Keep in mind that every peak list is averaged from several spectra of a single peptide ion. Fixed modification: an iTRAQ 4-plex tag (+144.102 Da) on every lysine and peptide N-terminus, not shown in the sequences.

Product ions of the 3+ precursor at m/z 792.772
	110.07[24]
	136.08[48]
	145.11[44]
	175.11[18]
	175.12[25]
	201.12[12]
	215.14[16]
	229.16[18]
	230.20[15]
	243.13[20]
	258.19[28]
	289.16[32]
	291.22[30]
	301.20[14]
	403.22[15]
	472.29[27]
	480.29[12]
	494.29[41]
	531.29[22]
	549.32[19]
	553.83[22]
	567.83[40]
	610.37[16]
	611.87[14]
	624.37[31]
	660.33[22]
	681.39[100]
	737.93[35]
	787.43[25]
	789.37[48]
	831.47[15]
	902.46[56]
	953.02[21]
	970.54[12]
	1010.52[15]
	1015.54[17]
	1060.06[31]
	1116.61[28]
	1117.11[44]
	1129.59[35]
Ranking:
1) IVDNEKFINIIEEIENR - 99%
PTMs: only the fixed ones
Theoretical neutral mass: 2375.2940 Da
Intensity explained: 69%
Ion assignments:
	110.07[24] = ?
	136.08[48] = ?
	145.11[44] = whole tag
	175.11[18] = ?
	175.12[25] = y1
	201.12[12] = ?
	215.14[16] = int IE-CO
	229.16[18] = ?
	230.20[15] = a1
	243.13[20] = int IE
	258.19[28] = b1
	289.16[32] = y2
	291.22[30] = ?
	301.20[14] = ?
	403.22[15] = ?
	472.29[27] = b3
	480.29[12] = ?
	494.29[41] = b6++
	531.29[22] = y4
	549.32[19] = int EKF
	553.83[22] = ?
	567.83[40] = b7++
	610.37[16] = ?
	611.87[14] = ?
	624.37[31] = b8++
	660.33[22] = y5
	681.39[100] = b9++
	737.93[35] = b10++
	787.43[25] = ?
	789.37[48] = y6
	831.47[15] = y12++
	902.46[56] = y7
	953.02[21] = y14++
	970.54[12] = b6-NH3
	1010.52[15] = y15++
	1015.54[17] = y8
	1060.06[31] = y16++
	1116.61[28] = ?
	1117.11[44] = ?
	1129.59[35] = y9

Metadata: Sample organism: Plasmodium falciparum. The fragmentation method was HCD.